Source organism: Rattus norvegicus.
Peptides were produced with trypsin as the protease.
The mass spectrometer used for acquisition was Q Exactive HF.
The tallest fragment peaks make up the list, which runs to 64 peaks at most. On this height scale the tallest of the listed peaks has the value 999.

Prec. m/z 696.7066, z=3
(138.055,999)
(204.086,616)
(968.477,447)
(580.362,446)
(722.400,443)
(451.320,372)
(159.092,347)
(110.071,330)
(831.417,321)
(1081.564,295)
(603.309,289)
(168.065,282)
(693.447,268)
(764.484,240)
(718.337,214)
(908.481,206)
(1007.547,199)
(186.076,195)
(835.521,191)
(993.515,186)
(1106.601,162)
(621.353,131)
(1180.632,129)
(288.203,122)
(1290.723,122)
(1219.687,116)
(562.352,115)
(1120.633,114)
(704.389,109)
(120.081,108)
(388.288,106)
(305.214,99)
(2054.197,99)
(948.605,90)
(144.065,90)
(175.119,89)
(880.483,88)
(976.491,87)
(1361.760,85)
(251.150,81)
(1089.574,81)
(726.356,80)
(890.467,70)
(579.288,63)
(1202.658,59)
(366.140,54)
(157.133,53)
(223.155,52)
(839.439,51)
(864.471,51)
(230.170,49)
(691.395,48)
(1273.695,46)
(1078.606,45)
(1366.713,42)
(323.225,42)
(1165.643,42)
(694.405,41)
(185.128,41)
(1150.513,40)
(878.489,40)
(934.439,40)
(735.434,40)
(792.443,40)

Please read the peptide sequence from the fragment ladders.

The precursor is at m/z 696.7066, its charge is 3+, and its neutral mass is 2087.098 Da.

y ions: C-terminus first, starting mass water plus a proton (19.018):
y1 175.119: +156.101 = R
y2 288.203: +113.084 = L/I
y(n) 603.309: +315.106 = a mass that would fit E + W
y(n) 718.337: +115.028 = D
y(n) 831.417: +113.080 = L/I
y(n) 968.477: +137.060 = H
y(n) 1081.564: +113.087 = L/I
y(n) 1180.632: +99.068 = V
y(n) 1366.713: +186.081 = W
Gap between the last y ion and the whole peptide (MH+): 721.39 = unidentified residues

The b series goes from the N-terminus, and its starting value is a proton (1.007):
b(n) 621.353: +620.346 = a mass that would fit C(+57.02) + R, after taking off the terminal +304.21
b(n) 722.400: +101.047 = T
b(n) 908.481: +186.081 = W
b(n) 1007.547: +99.066 = V
b(n) 1120.633: +113.086 = L/I

From these steps alone: [gap 620.346]TWVLHLD[gap 315.106]LR. Any L could be I.

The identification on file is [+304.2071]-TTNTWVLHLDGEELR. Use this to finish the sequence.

[+304.2071]-TTN accounts for the 620.346 gap (calc. 620.345).
GEE accounts for the 315.106 gap (calc. 315.107).
Peptide mass: 2087.097 Da (calculated).

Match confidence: firm, 99%
Assignments: 110.071: immonium H, 159.092: immonium W, 175.119: y1, 288.203: y2, 305.214: whole tag, 603.309: y5, 621.353: b3, 694.405: a4, 704.389: b4-H2O, 718.337: y6, 722.400: b4, 831.417: y7, 880.483: a5, 890.467: b5-H2O, 908.481: b5, 968.477: y8, 1007.547: b6, 1081.564: y9, 1120.633: b7, 1180.632: y10, 1366.713: y11